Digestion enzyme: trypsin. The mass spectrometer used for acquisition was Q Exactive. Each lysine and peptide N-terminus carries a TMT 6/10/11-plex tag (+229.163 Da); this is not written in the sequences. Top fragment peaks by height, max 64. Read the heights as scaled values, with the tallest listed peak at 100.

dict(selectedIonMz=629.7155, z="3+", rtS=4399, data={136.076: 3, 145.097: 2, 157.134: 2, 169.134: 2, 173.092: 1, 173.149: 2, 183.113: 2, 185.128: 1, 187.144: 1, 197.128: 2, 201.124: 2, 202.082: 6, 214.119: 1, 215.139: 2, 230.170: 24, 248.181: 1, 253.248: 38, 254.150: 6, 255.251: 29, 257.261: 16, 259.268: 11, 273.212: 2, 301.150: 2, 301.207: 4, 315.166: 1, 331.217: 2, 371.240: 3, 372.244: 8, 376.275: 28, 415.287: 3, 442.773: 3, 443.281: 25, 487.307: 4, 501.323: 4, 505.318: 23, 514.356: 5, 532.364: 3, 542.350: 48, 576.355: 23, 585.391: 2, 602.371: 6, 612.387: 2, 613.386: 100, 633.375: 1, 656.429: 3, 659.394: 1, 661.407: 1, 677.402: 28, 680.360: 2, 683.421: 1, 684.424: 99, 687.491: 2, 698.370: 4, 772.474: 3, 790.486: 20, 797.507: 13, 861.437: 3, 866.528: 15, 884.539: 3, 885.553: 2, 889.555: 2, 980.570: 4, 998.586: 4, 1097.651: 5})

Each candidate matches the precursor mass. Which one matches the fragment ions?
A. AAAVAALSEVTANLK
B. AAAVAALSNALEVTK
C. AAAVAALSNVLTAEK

Option C. b and y ions with a match: 10 for A, 12 for B and 16 for C.

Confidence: 0.99
Fragment ions: {"376.275": "y1", "505.318": "y2", "576.355": "y3", "677.402": "y4", "790.486": "y5", "889.555": "y6", "301.207": "b1", "372.244": "b2", "443.281": "b3", "542.350": "b4", "613.386": "b5", "684.424": "b6", "797.507": "b7", "884.539": "b8", "998.586": "b9", "1097.651": "b10", "487.307": "y2-H2O", "659.394": "y4-H2O", "772.474": "y5-H2O", "866.528": "b8-H2O", "980.570": "b9-H2O", "273.212": "a1", "415.287": "a3", "514.356": "a4", "585.391": "a5", "656.429": "a6", "145.097": "int. TA-CO", "157.134": "int. AL-CO", "173.092": "int. TA", "183.113": "int. LS-H2O", "185.128": "int. AL", "187.144": "int. LT-CO", "197.128": "int. LT-H2O", "201.124": "int. LS", "202.082": "int. SN", "214.119": "int. NV", "215.139": "int. LT", "301.150": "int. SNV", "315.166": "int. LSN", "230.170": "cleaved tag"}